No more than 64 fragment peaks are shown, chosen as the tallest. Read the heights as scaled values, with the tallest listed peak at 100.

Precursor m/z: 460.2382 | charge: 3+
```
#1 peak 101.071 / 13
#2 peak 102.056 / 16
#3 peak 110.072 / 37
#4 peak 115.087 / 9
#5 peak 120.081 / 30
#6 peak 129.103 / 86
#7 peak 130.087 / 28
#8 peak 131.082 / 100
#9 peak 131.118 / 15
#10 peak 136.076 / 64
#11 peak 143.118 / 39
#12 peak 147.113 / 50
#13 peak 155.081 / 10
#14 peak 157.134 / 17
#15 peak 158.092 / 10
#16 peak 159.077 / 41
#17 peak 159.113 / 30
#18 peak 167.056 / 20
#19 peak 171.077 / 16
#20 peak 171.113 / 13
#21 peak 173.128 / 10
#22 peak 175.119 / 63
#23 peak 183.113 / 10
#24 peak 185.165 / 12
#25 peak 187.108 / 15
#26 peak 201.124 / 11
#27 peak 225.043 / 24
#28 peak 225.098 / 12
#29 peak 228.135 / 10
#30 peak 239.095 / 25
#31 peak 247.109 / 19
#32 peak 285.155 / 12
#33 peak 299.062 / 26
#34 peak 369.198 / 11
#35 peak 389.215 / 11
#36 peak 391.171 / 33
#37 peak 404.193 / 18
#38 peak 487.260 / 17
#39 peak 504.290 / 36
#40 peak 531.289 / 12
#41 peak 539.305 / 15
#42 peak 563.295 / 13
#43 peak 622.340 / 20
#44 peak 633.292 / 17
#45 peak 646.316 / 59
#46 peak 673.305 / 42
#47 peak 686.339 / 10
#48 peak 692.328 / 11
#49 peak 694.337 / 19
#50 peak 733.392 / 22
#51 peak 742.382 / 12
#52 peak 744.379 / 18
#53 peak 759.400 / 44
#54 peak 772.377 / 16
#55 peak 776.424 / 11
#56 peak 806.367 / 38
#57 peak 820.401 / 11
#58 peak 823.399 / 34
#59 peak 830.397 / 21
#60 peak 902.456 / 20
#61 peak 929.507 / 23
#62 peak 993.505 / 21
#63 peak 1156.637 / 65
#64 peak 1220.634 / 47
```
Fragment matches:
* 175.119 = y1
* 539.305 = y4
* 686.339 = y5
* 823.399 = y6
* 993.505 = y8
* 1220.634 = y11
* 159.077 = b2
* 158.092 = y1-NH3
* 622.340 = y5-CH4SO
* 759.400 = y6-CH4SO
* 806.367 = y6-NH3
* 929.507 = y8-CH4SO
* 1156.637 = y11-CH4SO
* 131.082 = a2
* 228.135 = GGI internal
* 285.155 = GGIG internal
* 110.072 = H immonium
Best match: SAGGIGIHM[Oxidation]HNIR, probability 0.99
Modifications: oxidation on M9; Error: -0.6 ppm; Share of listed intensity explained: 36%; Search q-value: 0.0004; Protein's organism: Trypanosoma brucei; Neutral mass: 1377.693 Da; Residues the ladder does not order: S1-A2, G3-I5, G6-I7, H10-I12

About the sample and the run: Species of origin: Trypanosoma brucei. Digestion: trypsin. Spectra from Q Exactive. Charge deconvolution was applied to those fragments whose charge was readable.